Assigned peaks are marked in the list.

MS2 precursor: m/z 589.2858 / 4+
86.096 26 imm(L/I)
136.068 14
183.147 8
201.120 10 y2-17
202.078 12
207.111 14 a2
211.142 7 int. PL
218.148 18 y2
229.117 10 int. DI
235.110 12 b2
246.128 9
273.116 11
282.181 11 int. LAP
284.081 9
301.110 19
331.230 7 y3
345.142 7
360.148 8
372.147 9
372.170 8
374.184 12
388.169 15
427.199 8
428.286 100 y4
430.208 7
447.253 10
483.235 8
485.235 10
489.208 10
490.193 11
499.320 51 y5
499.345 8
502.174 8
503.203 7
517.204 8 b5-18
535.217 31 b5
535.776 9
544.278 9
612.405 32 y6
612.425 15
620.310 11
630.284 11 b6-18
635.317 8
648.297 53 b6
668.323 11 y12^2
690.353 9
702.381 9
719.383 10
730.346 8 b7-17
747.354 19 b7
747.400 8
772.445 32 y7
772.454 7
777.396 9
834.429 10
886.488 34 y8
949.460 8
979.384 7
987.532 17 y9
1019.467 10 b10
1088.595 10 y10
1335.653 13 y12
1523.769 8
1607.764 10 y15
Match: YAGQDIVSNASC[+57.0215]TTNC[+57.0215]LAPLAK, very high
PTMs: carbamidomethylation on C12 and carbamidomethylation on C16
Molecular formula: C98H160N28O35S2
Calculated monoisotopic mass: 2353.1042 Da
Mass error: +4.2 ppm
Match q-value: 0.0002
Source protein: Glyceraldehyde-3-phosphate dehydrogenase A (gapA, P0A9B4)
Position in protein: 139-160
Taxon: Escherichia coli
Neutral mass: 2353.114 Da

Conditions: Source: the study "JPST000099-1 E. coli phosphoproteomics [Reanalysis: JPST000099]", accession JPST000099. The sample was sourced from Escherichia coli. The sample: extract: phosphopeptide enrichment. Digestion was done with trypsin. Data were collected on TripleTOF 5600.